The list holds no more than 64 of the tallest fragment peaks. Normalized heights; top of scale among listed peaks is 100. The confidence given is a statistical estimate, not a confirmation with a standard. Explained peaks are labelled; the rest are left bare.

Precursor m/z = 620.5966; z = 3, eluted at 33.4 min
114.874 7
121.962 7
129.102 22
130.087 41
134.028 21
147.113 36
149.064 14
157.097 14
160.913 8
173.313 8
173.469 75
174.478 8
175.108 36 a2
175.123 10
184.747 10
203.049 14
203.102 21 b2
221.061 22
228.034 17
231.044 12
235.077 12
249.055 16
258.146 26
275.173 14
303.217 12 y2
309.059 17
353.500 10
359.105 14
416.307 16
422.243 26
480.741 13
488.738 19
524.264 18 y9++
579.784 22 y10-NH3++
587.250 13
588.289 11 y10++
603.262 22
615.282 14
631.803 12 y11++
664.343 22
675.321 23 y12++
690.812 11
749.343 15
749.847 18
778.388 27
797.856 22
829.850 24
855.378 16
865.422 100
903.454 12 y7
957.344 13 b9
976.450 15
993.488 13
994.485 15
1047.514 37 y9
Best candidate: TTC[Carboxymethyl]M[Oxidation]SSQGSDDEQIKR
Confidence: probable
Chemical formula: C70H118N22O33S2
Calculated monoisotopic mass: 1858.7673 Da
Precursor mass error: +0.4 ppm
Explained intensity: 20%
Cleavages seen: 7 of 15
Taxon: Homo sapiens
Order not shown by the fragments: C3-M4, G8-S9, D10-I14, K15-R16

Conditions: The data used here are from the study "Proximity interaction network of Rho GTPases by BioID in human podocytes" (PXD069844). The sample analysed here came from Homo sapiens. Experimental condition: material: immortalized podocytes, streptavidin pulldown; treatment: BioID bait Rac1; genotype: wild type. Cleavage enzyme: trypsin. The instrument in this experiment was Orbitrap Fusion.